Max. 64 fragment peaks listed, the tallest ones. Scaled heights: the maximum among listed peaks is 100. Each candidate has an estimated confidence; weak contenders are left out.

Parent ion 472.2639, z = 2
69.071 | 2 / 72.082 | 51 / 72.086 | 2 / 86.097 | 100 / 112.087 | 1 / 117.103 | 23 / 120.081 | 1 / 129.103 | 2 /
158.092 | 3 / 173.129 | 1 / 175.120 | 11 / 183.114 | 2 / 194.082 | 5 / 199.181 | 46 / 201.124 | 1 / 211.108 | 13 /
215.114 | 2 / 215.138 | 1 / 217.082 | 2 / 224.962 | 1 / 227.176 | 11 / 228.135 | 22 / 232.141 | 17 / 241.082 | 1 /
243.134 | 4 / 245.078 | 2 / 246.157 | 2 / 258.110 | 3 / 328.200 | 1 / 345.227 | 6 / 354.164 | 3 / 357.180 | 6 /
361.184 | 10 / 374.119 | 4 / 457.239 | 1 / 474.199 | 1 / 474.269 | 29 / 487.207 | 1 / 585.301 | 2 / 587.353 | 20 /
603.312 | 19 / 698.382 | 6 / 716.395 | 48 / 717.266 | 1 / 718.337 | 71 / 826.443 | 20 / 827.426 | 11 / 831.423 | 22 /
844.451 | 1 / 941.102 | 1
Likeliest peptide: VQT(fo)LVEAR [55%]; QVT(fo)LVEAR [20%]; none of these [25%]
The order of two neighbouring residues is in doubt.
Fragment annotation (first sequence): 175.120 y1 | 246.157 y2 | 474.269 y4 | 587.353 y5 | 716.395 y6 | 844.451 y7 | 228.135 b2 | 357.180 b3 | 698.382 b6 | 158.092 y1-NH3 | 457.239 y4-NH3 | 826.443 y7-H2O | 827.426 y7-NH3 | 211.108 b2-NH3 | 215.138 internal-T(fo)L-CO | 243.134 internal-T(fo)L | 258.110 internal-QT(fo) | 72.082 Imm-V | 86.097 Imm-L/I | 112.087 Imm-R-NH3

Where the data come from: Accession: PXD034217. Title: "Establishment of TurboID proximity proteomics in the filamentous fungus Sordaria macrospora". Source organism: Sordaria macrospora. Conditions of this sample: material: mycelium; medium: Sordaria Westergaard's medium with 50 nM biotin and 40 mg/L arginine; time: 4 days growth; treatment: biotin boost 10 µM, 30 min; extract: biotin affinity purification (Strep-Tactin). Enzyme: trypsin. Instrument used: Q Exactive HF. Where isotope peaks gave a fragment's charge, it was converted to its singly charged m/z.